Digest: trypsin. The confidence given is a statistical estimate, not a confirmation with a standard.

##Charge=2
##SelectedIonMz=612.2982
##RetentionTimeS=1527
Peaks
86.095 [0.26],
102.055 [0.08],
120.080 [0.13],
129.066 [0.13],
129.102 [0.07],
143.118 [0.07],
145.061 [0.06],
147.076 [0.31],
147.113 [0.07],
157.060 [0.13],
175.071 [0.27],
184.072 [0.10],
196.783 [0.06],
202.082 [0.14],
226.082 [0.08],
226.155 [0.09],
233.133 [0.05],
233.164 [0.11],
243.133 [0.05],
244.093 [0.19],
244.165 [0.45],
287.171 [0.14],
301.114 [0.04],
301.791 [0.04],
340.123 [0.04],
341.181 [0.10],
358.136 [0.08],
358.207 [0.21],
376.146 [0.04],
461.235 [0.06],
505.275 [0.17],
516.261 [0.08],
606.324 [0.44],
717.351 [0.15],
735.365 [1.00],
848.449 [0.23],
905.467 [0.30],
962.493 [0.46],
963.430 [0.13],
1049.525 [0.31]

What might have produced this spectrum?
SSSGGIETFNPK
Match confidence: 0.99

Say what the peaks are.
ion	m/z
y1	147.113
y2	244.165
y3	358.207
y4	505.275
y5	606.324
y6	735.365
y7	848.449
y8	905.467
y9	962.493
y10	1049.525
b2	175.071
b5	376.146
y1-18	129.102
y2-18	226.155
y3-17	341.181
y6-18	717.351
y10-18^2+	516.261
b2-18	157.060
b3-18	244.093
b4-18	301.114
b5-18	358.136
a2	147.076
internal-SG	145.061
internal-SGG-18	184.072
internal-SGG	202.082
internal-IE	243.133
L/I immonium	86.095
E immonium	102.055
F immonium	120.080

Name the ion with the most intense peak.
What appears at m/z 735.365 is y6, namely the last 6 residues (ETFNPK), charge 1+.